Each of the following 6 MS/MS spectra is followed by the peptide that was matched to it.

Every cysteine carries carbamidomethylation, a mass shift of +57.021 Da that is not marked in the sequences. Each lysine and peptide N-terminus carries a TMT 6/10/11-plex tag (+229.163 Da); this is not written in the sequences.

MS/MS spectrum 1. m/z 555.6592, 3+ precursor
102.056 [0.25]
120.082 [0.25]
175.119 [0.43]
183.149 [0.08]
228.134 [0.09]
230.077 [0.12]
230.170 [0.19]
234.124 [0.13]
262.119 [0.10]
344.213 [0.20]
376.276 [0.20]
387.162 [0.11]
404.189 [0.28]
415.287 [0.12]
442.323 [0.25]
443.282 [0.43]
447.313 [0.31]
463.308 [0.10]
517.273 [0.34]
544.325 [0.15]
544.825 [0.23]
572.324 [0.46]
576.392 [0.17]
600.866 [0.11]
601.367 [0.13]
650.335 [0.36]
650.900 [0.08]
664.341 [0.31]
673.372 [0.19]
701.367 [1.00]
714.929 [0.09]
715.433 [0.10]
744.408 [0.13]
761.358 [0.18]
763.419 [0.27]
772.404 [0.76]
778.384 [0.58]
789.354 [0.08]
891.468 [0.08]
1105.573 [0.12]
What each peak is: y1 +K at 376.276; y2 +A at 447.313; b3 +YQE at 650.335; b4 +L at 763.419; b7 +IND at 1105.573; Imm-E at 102.056; whole tag at 230.170
Proposed peptide: YQELINDIAK (prob. 90%)
Formula: C70[13C]8H127N15[15N]2O22
Calculated monoisotopic mass: 1663.9551 Da
Error: +0.4 ppm
Bonds covered: 5 of 9

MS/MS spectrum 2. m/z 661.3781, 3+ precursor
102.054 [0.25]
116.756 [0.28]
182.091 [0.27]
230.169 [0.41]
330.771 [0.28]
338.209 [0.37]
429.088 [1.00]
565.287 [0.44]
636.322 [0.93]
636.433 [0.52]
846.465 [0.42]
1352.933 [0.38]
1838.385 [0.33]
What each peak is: y3 +LFK at 636.433; b3 +GYD at 565.287; b4 +A at 636.322; b6 +PL at 846.465; whole tag at 230.169
Proposed peptide: GYDAPLCNLILFK (prob. 90%)
Formula: C87[13C]8H150N18[15N]2O23S
Calculated monoisotopic mass: 1981.1113 Da
Error: +0.6 ppm
Bonds covered: 4 of 12

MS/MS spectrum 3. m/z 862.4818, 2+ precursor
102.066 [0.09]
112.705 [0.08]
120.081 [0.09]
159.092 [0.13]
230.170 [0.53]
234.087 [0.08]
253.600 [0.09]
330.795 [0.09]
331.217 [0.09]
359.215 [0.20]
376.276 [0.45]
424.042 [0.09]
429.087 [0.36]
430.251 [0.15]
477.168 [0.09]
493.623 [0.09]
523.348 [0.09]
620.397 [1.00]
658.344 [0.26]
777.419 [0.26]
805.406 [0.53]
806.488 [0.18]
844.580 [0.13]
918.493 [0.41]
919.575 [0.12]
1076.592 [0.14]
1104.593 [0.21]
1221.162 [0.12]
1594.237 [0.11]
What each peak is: y1 +K at 376.276; y2 +F at 523.348; y3 +P at 620.397; y4 +W at 806.488; y5 +L at 919.575; b1 +E at 359.215; b2 +A at 430.251; b4 +NN at 658.344; b5 +F at 805.406; b6 +L at 918.493; a1 at 331.217; Imm-F at 120.081; Imm-W at 159.092; whole tag at 230.170
Proposed peptide: EANNFLWPFK (prob. 99%)
Formula: C78[13C]8H124N16[15N]2O19
Calculated monoisotopic mass: 1722.9499 Da
Error: -0.5 ppm
Bonds covered: 8 of 9

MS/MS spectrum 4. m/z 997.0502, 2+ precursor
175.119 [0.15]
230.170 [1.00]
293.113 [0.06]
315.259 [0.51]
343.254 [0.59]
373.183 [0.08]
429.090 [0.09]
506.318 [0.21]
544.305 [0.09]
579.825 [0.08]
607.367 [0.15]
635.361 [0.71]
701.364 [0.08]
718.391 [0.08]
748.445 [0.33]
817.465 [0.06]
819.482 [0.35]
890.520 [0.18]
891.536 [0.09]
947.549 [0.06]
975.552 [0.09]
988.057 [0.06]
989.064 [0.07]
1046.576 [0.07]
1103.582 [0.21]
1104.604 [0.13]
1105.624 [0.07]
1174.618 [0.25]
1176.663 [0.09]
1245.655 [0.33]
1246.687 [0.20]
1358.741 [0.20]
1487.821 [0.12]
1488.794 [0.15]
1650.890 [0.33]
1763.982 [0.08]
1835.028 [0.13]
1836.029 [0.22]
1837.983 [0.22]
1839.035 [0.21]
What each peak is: y1 +R at 175.119; y7 at 718.391; y12 at 1103.582; y13 +A at 1174.618; y14 +A at 1245.655; y15 +L at 1358.741; b1 +I at 343.254; b2 +Y at 506.318; b3 +E at 635.361; b4 +L at 748.445; b5 +A at 819.482; b6 +A at 890.520; b7 +G at 947.549; y3-NH3 at 373.183; y7-NH3 at 701.364; a1 at 315.259; a3 at 607.367; int. YE at 293.113; whole tag at 230.170
Proposed peptide: IYELAAGGTAVGTGLNTR (prob. 99%)
Formula: C84[13C]4H146N23[15N]O28
Calculated monoisotopic mass: 1992.0843 Da
Error: +0.8 ppm
Bonds covered: 9 of 17

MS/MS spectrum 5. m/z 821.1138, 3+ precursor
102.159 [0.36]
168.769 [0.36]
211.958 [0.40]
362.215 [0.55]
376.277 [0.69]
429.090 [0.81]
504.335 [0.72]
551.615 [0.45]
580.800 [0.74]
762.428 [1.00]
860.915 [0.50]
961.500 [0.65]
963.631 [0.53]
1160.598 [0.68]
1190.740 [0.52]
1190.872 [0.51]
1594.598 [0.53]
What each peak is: y1 +K at 376.277; y2 +Q at 504.335; y4 +EE at 762.428; b6 at 961.500; b8 +QA at 1160.598
Proposed peptide: VELCTEQALLAELEEQK (prob. 90%)
Formula: C101[13C]8H183N23[15N]2O36S
Calculated monoisotopic mass: 2460.3187 Da
Error: +0.3 ppm
Bonds covered: 5 of 16

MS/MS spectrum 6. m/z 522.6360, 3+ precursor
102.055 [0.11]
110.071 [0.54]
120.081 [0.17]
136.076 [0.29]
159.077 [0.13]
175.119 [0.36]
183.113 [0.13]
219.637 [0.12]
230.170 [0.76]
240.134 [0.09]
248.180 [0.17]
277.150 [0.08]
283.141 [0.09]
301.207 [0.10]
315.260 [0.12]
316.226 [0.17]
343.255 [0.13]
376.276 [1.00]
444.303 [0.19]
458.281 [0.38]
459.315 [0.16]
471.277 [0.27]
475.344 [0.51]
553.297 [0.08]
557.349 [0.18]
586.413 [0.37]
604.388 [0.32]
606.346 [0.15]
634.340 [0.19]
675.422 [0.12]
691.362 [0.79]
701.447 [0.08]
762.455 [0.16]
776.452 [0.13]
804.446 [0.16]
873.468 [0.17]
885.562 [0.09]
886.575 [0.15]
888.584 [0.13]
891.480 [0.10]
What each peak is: y1 +K at 376.276; y2 +V at 475.344; y3 +E at 604.388; y4 +A at 675.422; y5 +S at 762.455; b3 +GPS at 471.277; b4 +Y at 634.340; b5 +G at 691.362; b6 +L at 804.446; b7 +S at 891.480; b7-H2O at 873.468; a4 at 606.346; a6 at 776.452; int. SA at 159.077; Imm-E at 102.055; Imm-Y at 136.076; whole tag at 230.170
Proposed peptide: GPSYGLSAEVK (prob. 99%)
Formula: C65[13C]8H118N14[15N]2O21
Calculated monoisotopic mass: 1564.8867 Da
Error: -0.3 ppm
Bonds covered: 8 of 10

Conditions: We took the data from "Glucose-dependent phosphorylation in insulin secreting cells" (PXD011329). The sample under study is from Rattus norvegicus. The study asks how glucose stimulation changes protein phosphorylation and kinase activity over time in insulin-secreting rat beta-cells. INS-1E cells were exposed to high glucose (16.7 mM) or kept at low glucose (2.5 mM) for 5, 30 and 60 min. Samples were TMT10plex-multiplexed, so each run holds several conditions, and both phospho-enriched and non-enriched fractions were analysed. The sample was digested using trypsin. Instrument | LTQ Orbitrap Elite.